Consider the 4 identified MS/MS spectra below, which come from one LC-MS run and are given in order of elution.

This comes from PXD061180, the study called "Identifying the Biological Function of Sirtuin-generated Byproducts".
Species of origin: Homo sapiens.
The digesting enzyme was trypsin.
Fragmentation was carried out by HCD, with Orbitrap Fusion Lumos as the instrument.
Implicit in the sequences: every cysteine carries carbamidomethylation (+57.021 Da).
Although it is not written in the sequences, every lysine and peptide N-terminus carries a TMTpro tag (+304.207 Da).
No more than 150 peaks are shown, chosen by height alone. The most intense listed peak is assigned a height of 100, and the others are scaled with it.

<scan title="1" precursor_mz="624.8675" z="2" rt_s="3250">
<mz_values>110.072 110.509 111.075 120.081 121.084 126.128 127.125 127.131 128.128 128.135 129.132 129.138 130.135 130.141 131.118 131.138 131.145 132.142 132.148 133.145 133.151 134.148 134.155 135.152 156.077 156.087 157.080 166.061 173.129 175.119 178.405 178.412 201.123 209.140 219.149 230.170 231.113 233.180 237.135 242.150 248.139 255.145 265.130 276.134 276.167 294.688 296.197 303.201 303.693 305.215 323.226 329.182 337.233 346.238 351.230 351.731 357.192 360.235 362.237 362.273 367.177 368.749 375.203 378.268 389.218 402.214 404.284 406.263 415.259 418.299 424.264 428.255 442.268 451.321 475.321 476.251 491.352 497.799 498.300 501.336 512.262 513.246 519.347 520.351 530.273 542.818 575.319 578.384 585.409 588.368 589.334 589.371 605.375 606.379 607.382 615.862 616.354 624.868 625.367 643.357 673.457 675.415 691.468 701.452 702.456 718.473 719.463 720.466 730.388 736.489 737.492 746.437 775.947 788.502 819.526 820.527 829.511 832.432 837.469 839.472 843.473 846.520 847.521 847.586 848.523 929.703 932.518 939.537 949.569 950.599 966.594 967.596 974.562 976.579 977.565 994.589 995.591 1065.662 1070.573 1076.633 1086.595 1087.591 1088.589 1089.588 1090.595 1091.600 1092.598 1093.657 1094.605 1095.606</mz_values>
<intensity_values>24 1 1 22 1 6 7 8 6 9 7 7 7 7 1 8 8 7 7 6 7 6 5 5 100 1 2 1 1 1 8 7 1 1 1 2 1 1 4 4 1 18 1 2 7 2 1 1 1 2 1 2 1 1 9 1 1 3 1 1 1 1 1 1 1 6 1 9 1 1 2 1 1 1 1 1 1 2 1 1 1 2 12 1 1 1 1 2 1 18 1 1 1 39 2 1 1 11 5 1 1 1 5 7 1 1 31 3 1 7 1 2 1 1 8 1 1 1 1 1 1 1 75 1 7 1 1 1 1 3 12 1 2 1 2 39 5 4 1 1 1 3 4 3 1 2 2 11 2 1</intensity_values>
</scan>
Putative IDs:
1. TLSLQFVH	secure
Share of listed intensity explained: 85% | Protein match: Proteasome adapter and scaffold protein ECM29 (ECPAS, Q5VYK3) | Precursor neutral mass: 1247.720 Da | Specificity: one end was not made by the enzyme
Marked peaks: 156.077 y(1), 255.145 y(2), 402.214 y(3), 530.273 y(4), 643.357 y(5), 730.388 y(6), 843.473 y(7), 406.263 b(1), 519.347 b(2), 606.379 b(3), 719.463 b(4), 847.521 b(5), 994.589 b(6), 1093.657 b(7), 237.135 y(2)-H2O, 512.262 y(4)-H2O, 513.246 y(4)-NH3, 501.336 b(2)-H2O, 588.368 b(3)-H2O, 701.452 b(4)-H2O, 829.511 b(5)-H2O, 976.579 b(6)-H2O, 977.565 b(6)-NH3, 1076.633 b(7)-NH3, 378.268 a(1), 491.352 a(2), 578.384 a(3), 691.468 a(4), 819.526 a(5), 966.594 a(6), 1065.662 a(7), 615.862 p-H2O(2+), 616.354 p-NH3(2+), 624.868 p(2+), 173.129 internal LS-CO, 201.123 internal LS, 242.150 internal LQ, 248.139 internal QF-CO, 276.134 internal QF, 329.182 internal SLQ, 375.203 internal QFV, 389.218 internal LQF, 442.268 internal LSLQ, 476.251 internal SLQF, 110.072 Imm-H, 120.081 Imm-F, 305.215 cleaved tag, 126.128 reporter ion, 127.125 reporter ion, 127.131 reporter ion, 128.128 reporter ion, 128.135 reporter ion, 129.132 reporter ion, 129.138 reporter ion, 130.135 reporter ion, 130.141 reporter ion, 131.138 reporter ion, 131.145 reporter ion, 132.142 reporter ion, 132.148 reporter ion, 133.145 reporter ion, 133.151 reporter ion, 134.148 reporter ion, 134.155 reporter ion, 135.152 reporter ion, 111.075 Imm-H M+1, 121.084 Imm-F M+1, 157.080 y(1) M+1, 520.351 b(2) M+1, 589.371 b(3)-H2O M+1, 607.382 b(3) M+1, 625.367 p(2+) M+1, 702.456 b(4)-H2O M+1, 720.466 b(4) M+1, 820.527 a(5) M+1, 848.523 b(5) M+1, 967.596 a(6) M+1, 995.591 b(6) M+1

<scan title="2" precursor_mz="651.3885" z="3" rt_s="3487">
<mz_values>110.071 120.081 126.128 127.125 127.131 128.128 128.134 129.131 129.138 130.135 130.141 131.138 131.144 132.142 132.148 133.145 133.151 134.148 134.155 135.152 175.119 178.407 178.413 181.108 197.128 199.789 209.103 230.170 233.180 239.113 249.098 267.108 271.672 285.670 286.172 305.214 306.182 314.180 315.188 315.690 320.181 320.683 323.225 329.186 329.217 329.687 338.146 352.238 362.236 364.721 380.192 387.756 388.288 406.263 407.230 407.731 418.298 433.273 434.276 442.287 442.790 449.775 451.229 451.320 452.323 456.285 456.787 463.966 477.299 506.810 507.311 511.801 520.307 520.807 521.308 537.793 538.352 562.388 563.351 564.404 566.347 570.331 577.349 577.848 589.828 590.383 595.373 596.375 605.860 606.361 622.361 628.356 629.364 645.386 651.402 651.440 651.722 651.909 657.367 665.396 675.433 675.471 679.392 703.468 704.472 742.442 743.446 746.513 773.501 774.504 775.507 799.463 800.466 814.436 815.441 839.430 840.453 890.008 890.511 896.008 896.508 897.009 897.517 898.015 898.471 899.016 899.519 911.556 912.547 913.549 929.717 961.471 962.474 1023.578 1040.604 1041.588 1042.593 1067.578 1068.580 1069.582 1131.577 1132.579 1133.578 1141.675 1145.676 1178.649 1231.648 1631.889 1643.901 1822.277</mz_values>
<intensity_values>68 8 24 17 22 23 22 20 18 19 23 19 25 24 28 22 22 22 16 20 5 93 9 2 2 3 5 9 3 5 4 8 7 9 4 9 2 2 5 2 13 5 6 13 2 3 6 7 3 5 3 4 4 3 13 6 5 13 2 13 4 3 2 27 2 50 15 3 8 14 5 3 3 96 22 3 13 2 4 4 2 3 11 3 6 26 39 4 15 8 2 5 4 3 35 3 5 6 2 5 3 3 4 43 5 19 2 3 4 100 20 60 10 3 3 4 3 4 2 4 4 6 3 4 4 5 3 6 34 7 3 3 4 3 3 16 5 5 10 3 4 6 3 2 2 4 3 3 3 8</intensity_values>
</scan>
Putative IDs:
1. TALLAHEIGFGSK	secure
Share of listed intensity explained: 70% | Protein match: Parkinson disease protein 7 (PARK7, Q99497) | Precursor neutral mass: 1951.144 Da | Specificity: one end was not made by the enzyme
Marked peaks: 451.320 y(1), 538.352 y(2), 595.373 y(3), 742.442 y(4), 799.463 y(5), 912.547 y(6), 1041.588 y(7), 1178.649 y(8), 589.828 y(8)(2+), 406.263 b(1), 477.299 b(2), 590.383 b(3), 703.468 b(4), 774.504 b(5), 911.556 b(6), 456.285 b(6)(2+), 1040.604 b(7), 520.807 b(7)(2+), 577.349 b(8)(2+), 605.860 b(9)(2+), 679.392 b(10)(2+), 1023.578 y(7)-H2O, 511.801 b(7)-H2O(2+), 562.388 a(3), 675.471 a(4), 746.513 a(5), 645.386 p-H2O(3+), 181.108 internal AH-CO, 209.103 internal AH, 239.113 internal HE-CO, 249.098 internal HE-H2O, 267.108 internal HE, 338.146 internal AHE, 380.192 internal HEI, 451.229 internal LAHE, 110.071 Imm-H, 120.081 Imm-F, 305.214 cleaved tag, 126.128 reporter ion, 127.125 reporter ion, 127.131 reporter ion, 128.128 reporter ion, 128.134 reporter ion, 129.131 reporter ion, 129.138 reporter ion, 130.135 reporter ion, 130.141 reporter ion, 131.138 reporter ion, 131.144 reporter ion, 132.142 reporter ion, 132.148 reporter ion, 133.145 reporter ion, 133.151 reporter ion, 134.148 reporter ion, 134.155 reporter ion, 135.152 reporter ion, 452.323 y(1) M+1, 456.787 b(6)(2+) M+1, 521.308 b(7)(2+) M+1, 577.848 b(8)(2+) M+1, 596.375 y(3) M+1, 606.361 b(9)(2+) M+1, 704.472 b(4) M+1, 743.446 y(4) M+1, 775.507 b(5) M+1, 800.466 y(5) M+1, 913.549 y(6) M+1, 1042.593 y(7) M+1

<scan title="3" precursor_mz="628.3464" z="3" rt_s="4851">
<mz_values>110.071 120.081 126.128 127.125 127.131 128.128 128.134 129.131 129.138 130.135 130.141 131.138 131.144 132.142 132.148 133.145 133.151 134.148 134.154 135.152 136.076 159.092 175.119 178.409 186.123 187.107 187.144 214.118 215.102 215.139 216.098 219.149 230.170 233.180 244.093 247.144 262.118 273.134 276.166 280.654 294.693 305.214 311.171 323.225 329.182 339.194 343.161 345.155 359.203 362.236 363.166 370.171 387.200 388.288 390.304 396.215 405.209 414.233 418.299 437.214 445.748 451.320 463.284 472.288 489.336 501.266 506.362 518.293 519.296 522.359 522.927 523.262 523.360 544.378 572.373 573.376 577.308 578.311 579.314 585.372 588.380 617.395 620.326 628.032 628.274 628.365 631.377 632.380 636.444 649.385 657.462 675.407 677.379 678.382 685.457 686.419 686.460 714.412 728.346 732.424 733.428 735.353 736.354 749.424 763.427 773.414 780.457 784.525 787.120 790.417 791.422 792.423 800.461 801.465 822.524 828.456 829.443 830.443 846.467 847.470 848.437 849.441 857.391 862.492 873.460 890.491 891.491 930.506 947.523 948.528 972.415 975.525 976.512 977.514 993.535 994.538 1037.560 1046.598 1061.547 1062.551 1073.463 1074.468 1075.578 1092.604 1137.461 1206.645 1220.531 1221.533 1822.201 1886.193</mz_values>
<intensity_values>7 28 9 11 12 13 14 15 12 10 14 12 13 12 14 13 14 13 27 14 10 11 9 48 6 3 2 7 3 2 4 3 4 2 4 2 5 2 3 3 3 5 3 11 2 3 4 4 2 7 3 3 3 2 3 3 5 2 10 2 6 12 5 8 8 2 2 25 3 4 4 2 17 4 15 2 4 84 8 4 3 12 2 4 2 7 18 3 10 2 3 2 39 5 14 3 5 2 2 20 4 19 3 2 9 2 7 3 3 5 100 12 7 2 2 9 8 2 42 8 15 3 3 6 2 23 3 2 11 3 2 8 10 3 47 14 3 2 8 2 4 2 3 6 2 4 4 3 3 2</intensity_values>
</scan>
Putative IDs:
1. GTDVNVFNTILT[+27.9949]TR	probable
2. GTDVNVFNTILTT[+27.9949]R	outside chance
The fragments leave the site open.
Share of listed intensity explained: 68% | Protein match: Annexin A1 (ANXA1, P04083) | Precursor neutral mass: 1882.017 Da
Marked peaks (first sequence): 175.119 y(1), 276.166 y(2), 405.209 y(3), 518.293 y(4), 631.377 y(5), 732.424 y(6), 846.467 y(7), 993.535 y(8), 1092.604 y(9), 1206.645 y(10), 362.236 b(1), 463.284 b(2), 578.311 b(3), 677.379 b(4), 791.422 b(5), 890.491 b(6), 1037.560 b(7), 387.200 y(3)-H2O, 501.266 y(4)-NH3, 714.412 y(6)-H2O, 828.456 y(7)-H2O, 829.443 y(7)-NH3, 975.525 y(8)-H2O, 976.512 y(8)-NH3, 1075.578 y(9)-NH3, 773.414 b(5)-H2O, 873.460 b(6)-NH3, 649.385 a(4), 763.427 a(5), 862.492 a(6), 186.123 internal VN-CO, 187.107 internal DV-CO, 187.144 internal TI-CO, 214.118 internal VN, 215.102 internal DV, 215.139 internal TI, 216.098 internal NT, 219.149 internal VF-CO, 247.144 internal VF, 262.118 internal FN, 311.171 internal NTI-H2O, 329.182 internal NTI, 345.155 internal FNT-H2O, 363.166 internal FNT, 120.081 Imm-F, 305.214 cleaved tag, 126.128 reporter ion, 127.125 reporter ion, 127.131 reporter ion, 128.128 reporter ion, 128.134 reporter ion, 129.131 reporter ion, 129.138 reporter ion, 130.135 reporter ion, 130.141 reporter ion, 131.138 reporter ion, 131.144 reporter ion, 132.142 reporter ion, 132.148 reporter ion, 133.145 reporter ion, 133.151 reporter ion, 134.148 reporter ion, 134.154 reporter ion, 135.152 reporter ion, 519.296 y(4) M+1, 579.314 b(3) M+1, 632.380 y(5) M+1, 678.382 b(4) M+1, 733.428 y(6) M+1, 792.423 b(5) M+1, 830.443 y(7)-NH3 M+1, 847.470 y(7) M+1, 891.491 b(6) M+1, 977.514 y(8)-NH3 M+1, 994.538 y(8) M+1

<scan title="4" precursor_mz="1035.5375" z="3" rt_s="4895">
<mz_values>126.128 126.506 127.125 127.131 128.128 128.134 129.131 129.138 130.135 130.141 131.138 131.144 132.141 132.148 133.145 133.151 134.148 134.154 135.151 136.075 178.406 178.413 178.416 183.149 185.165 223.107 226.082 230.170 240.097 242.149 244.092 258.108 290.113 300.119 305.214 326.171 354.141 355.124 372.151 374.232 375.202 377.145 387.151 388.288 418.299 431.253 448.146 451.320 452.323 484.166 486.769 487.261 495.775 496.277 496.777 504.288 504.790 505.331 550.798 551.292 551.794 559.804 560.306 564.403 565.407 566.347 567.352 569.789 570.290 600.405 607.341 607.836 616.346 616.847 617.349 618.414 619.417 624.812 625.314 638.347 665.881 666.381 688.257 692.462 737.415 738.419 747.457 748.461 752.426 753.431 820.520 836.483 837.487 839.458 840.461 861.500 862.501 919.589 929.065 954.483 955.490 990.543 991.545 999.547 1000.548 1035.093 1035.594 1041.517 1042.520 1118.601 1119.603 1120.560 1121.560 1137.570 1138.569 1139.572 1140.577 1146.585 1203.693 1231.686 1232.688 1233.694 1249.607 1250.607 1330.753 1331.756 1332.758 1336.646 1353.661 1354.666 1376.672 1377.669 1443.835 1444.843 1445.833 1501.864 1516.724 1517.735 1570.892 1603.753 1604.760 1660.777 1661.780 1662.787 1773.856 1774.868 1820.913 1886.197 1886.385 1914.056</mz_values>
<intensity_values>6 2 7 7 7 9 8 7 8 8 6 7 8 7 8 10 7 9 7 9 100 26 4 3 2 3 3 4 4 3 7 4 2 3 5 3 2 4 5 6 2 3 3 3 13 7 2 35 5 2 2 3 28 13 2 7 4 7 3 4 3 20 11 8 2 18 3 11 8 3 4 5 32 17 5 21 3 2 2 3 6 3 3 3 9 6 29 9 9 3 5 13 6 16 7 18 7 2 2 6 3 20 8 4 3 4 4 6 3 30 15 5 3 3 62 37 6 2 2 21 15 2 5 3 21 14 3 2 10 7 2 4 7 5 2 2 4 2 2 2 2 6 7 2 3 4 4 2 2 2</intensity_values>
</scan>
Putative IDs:
1. ISIENEQLVIGSYSQPSDSWDK at M+1	probable
Share of listed intensity explained: 63% | Protein match: Twinfilin-1 (TWF1, Q12792) | Precursor neutral mass: 3103.591 Da (M+1 peak)
Marked peaks: 451.320 y(1), 566.347 y(2), 752.426 y(3), 839.458 y(4), 954.483 y(5), 1041.517 y(6), 1138.569 y(7), 569.789 y(7)(2+), 1353.661 y(9), 1516.724 y(10), 1603.753 y(11), 1660.777 y(12), 1773.856 y(13), 418.299 b(1), 505.331 b(2), 618.414 b(3), 747.457 b(4), 861.500 b(5), 990.543 b(6), 1118.601 b(7), 1231.686 b(8), 1330.753 b(9), 1443.835 b(10), 1120.560 y(7)-H2O, 1249.607 y(8)-NH3, 624.812 y(8)-H2O(2+), 600.405 b(3)-H2O, 1203.693 a(8), 226.082 internal EN-H2O, 240.097 internal EQ-H2O, 242.149 internal QL, 244.092 internal EN, 258.108 internal EQ, 300.119 internal PSD, 354.141 internal NEQ-H2O, 372.151 internal NEQ, 387.151 internal PSDS, 688.257 internal PSDSWD, 136.075 Imm-Y, 305.214 cleaved tag, 126.128 reporter ion, 127.125 reporter ion, 127.131 reporter ion, 128.128 reporter ion, 128.134 reporter ion, 129.131 reporter ion, 129.138 reporter ion, 130.135 reporter ion, 130.141 reporter ion, 131.138 reporter ion, 131.144 reporter ion, 132.141 reporter ion, 132.148 reporter ion, 133.145 reporter ion, 133.151 reporter ion, 134.148 reporter ion, 134.154 reporter ion, 135.151 reporter ion, 452.323 y(1) M+1, 567.352 y(2) M+1, 570.290 y(7)(2+) M+1, 619.417 b(3) M+1, 625.314 y(8)-H2O(2+) M+1, 748.461 b(4) M+1, 753.431 y(3) M+1, 840.461 y(4) M+1, 862.501 b(5) M+1, 955.490 y(5) M+1, 991.545 b(6) M+1, 1042.520 y(6) M+1, 1119.603 b(7) M+1, 1121.560 y(7)-H2O M+1, 1139.572 y(7) M+1, 1140.577 y(7) M+2, 1232.688 b(8) M+1, 1233.694 b(8) M+2, 1250.607 y(8)-NH3 M+1, 1331.756 b(9) M+1, 1332.758 b(9) M+2, 1354.666 y(9) M+1, 1444.843 b(10) M+1, 1517.735 y(10) M+1, 1604.760 y(11) M+1, 1661.780 y(12) M+1, 1662.787 y(12) M+2, 1774.868 y(13) M+1